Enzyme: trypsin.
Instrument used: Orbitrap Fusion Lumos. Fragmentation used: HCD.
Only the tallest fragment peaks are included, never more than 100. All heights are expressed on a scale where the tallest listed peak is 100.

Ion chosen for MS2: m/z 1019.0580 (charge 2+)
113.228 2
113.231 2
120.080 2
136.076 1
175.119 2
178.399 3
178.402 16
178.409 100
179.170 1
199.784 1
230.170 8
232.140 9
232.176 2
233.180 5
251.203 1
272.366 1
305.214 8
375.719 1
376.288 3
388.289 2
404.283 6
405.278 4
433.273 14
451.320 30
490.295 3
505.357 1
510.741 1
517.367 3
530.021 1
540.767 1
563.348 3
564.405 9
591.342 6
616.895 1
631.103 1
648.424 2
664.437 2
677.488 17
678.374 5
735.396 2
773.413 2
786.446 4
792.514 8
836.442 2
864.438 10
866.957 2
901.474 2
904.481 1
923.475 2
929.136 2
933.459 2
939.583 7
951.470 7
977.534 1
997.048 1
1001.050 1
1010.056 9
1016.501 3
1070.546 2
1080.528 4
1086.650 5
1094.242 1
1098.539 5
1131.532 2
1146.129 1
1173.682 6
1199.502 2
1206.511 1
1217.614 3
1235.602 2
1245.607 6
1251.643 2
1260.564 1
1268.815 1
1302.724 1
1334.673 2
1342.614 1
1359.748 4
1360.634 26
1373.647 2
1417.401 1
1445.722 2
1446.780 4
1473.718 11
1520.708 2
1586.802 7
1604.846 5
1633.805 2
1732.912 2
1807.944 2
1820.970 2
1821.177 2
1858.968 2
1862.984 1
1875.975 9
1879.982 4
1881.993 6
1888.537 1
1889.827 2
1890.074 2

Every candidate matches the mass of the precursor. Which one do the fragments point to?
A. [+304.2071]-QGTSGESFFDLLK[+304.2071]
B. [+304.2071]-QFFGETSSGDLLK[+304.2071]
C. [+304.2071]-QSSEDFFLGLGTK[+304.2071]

A - [+304.2071]-QGTSGESFFDLLK[+304.2071].

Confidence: 0.99
Peaks accounted for: 451.32 y1; 1360.63 b10; 677.49 y3; 433.27 b1; 1473.72 b11; 864.44 b6; 564.41 y2; 1010.06 prec-18(2+); 305.21 whole tag; 792.51 y4; 1586.80 b12; 939.58 y5; 951.47 b7; 591.34 b3; 1173.68 y7; 1245.61 b9; 1604.85 y12; 678.37 b4; 1098.54 b8; 1086.65 y6; 405.28 a1; 1446.78 y10; 1359.75 y9; 1080.53 b8-18; 490.30 b2; 1217.61 a9; 563.35 a3; 836.44 a6; 1070.55 a8; 120.08 F immonium; 735.40 b5; 933.46 b7-18; 1445.72 a11; 923.48 a7; 1302.72 y8; 1342.61 b10-18